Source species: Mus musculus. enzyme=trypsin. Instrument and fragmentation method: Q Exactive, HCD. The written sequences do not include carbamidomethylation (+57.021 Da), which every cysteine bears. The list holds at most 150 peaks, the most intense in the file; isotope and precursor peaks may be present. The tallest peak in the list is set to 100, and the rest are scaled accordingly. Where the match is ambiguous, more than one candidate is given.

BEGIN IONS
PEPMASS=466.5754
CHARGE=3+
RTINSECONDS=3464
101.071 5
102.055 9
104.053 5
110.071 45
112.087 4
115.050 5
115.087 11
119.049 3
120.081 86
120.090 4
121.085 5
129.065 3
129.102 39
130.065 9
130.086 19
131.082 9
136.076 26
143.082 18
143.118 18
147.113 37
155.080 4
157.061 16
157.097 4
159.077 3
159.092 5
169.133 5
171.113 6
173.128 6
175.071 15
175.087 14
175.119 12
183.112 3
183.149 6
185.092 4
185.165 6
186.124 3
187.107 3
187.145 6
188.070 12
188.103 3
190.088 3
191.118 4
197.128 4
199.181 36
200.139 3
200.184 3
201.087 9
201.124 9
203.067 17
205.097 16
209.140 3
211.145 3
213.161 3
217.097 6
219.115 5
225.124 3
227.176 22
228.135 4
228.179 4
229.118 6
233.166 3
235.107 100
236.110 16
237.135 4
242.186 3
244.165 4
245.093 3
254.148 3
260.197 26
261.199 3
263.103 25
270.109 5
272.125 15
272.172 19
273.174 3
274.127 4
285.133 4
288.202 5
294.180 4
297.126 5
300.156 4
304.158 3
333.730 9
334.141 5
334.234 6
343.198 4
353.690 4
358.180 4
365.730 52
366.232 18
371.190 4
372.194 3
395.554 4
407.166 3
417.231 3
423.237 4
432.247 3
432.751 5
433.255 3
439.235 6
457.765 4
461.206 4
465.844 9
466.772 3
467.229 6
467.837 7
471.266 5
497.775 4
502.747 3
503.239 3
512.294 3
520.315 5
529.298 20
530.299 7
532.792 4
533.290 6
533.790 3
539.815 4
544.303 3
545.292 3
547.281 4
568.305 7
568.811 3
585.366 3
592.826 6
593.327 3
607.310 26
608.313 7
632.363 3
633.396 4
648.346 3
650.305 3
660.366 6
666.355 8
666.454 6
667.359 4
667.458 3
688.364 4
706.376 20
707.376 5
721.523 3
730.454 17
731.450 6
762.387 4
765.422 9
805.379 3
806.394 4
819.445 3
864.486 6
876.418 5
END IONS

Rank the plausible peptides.
1) DFAAEVVHPGDLK | 99%

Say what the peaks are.
147.113 y1+, 260.197 y2+, 432.247 y4+, 529.298 y5+, 666.355 y6+, 765.422 y7+, 864.486 y8+, 432.751 y8++, 532.792 y10++, 568.305 y11++, 263.103 b2+, 334.141 b3+, 129.102 y1-H2O+, 130.086 y1-NH3+, 242.186 y2-H2O+, 648.346 y6-H2O+, 245.093 b2-H2O+, 503.239 b10-H2O++, 235.107 a2+, 270.109 int PGD, 272.125 int AAE, 300.156 int AEV, 371.190 int AAEV, 407.166 int HPGD, 433.255 int VVHP, 102.055 immonium E, 110.071 immonium H, 120.081 immonium F, 121.085 immonium F isotope, 236.110 a2+ isotope, 261.199 y2+ isotope, 530.299 y5+ isotope, 568.811 y11++ isotope, 667.359 y6+ isotope

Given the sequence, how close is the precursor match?
The theoretical m/z is 466.5735, which gives an error of +4.1 ppm.

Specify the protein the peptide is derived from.
Tyrosine--tRNA ligase, cytoplasmic (Yars1, Q91WQ3), residues 298 to 310.

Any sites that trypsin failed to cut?
No, none.